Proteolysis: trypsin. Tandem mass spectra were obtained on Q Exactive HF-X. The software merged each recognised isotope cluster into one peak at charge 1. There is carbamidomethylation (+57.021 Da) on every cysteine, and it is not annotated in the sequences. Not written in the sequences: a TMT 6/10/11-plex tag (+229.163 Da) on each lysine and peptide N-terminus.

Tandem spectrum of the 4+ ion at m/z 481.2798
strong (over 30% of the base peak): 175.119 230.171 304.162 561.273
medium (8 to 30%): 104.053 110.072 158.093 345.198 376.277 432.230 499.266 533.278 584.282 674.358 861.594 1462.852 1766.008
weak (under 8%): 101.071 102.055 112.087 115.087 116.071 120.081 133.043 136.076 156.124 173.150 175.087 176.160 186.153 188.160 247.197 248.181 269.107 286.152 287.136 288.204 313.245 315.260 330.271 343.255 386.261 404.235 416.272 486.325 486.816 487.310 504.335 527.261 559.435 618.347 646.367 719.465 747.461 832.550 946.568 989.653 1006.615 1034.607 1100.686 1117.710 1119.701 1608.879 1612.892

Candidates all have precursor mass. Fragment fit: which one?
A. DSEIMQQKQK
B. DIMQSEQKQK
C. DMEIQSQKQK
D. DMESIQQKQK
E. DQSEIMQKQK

Option: A; peptide: DSEIMQQKQK.

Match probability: 0.99
Marked peaks:
101.07 immonium Q
102.06 immonium E
104.05 immonium M
230.17 tag ion
345.20 b1
376.28 y1
404.24 a2
432.23 b2
486.33 y2-H2O
486.82 y4-NH3 2+
487.31 y2-NH3
504.34 y2
533.28 a3
561.27 b3
646.37 a4
674.36 b4
861.59 y3
989.65 y4
1100.69 y5-NH3
1117.71 y5